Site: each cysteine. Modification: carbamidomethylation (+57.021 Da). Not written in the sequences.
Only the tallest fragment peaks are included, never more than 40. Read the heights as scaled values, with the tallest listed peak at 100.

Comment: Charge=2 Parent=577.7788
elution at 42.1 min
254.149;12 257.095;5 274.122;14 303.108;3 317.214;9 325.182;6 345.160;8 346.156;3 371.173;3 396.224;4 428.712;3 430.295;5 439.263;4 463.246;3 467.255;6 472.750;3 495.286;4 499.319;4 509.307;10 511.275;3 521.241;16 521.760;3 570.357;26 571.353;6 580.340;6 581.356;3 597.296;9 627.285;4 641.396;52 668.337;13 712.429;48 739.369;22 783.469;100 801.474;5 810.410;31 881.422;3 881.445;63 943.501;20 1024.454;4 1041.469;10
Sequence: LCAAAAS[Phospho]ILGK (99%)
Mods: phosphorylation on S7 | Chemical formula: C46H84N13O17PS | Mass error: -11.8 ppm | Intensity explained: 82% | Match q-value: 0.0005 | Residues the ladder does not order: L9-K11
Fragment matches: {"y9-H3PO4": 783.469, "y9": 881.445, "y7-H3PO4": 641.396, "y8-H3PO4": 712.429, "y8": 810.410, "y6-H3PO4": 570.357, "y7": 739.369, "y10-H3PO4": 943.501, "y10^2+": 521.241, "b2": 274.122, "y6": 668.337, "y10": 1041.469, "y5": 597.296, "y3": 317.214, "b3": 345.160, "y4": 430.295, "y5-H3PO4": 499.319, "b7-H3PO4": 627.285, "y10-NH3": 1024.454}

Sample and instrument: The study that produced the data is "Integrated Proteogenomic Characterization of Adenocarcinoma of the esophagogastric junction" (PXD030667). Sample species: Homo sapiens. The protease here was trypsin. Data acquired on autoflex.